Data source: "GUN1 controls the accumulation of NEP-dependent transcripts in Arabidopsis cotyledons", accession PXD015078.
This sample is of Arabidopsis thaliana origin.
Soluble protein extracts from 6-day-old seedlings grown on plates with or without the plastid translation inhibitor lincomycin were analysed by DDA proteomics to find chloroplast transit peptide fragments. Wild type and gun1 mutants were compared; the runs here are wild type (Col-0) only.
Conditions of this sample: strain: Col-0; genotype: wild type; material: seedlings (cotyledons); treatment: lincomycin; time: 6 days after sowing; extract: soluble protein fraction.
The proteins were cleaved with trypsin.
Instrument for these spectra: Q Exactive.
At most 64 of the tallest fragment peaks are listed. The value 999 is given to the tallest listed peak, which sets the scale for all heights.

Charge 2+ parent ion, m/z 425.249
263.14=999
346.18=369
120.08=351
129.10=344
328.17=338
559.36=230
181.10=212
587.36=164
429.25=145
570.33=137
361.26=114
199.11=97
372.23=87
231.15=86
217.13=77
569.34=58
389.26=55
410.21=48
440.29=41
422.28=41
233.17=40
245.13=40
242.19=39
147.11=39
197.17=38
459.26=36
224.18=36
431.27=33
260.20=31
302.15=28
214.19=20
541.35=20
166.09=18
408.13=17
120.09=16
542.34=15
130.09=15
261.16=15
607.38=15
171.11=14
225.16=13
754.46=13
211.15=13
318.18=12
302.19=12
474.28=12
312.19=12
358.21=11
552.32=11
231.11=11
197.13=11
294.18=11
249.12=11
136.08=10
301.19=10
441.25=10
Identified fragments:
- 166.09: y1
- 263.14: y2
- 410.21: y3
- 242.19: b2
- 440.29: b4
- 587.36: b5
- 294.18: b5++
- 245.13: y2-H2O
- 224.18: b2-H2O
- 225.16: b2-NH3
- 422.28: b4-H2O
- 569.34: b5-H2O
- 570.33: b5-NH3
- 214.19: a2
- 559.36: a5
- 171.11: int PT-CO
- 181.10: int PT-H2O
- 199.11: int PT
- 211.15: int LP
- 231.11: int TF-H2O
- 249.12: int TF
- 312.19: int LPT
- 328.17: int PTF-H2O
- 346.18: int PTF
- 459.26: int LPTF
- 120.08: imm. F
Candidate: KLPTFPF (0.98)
Share of listed intensity explained: 71%; Observed mass: 848.483 Da; Order not fixed by the main ion series: K1-L2, P3-T4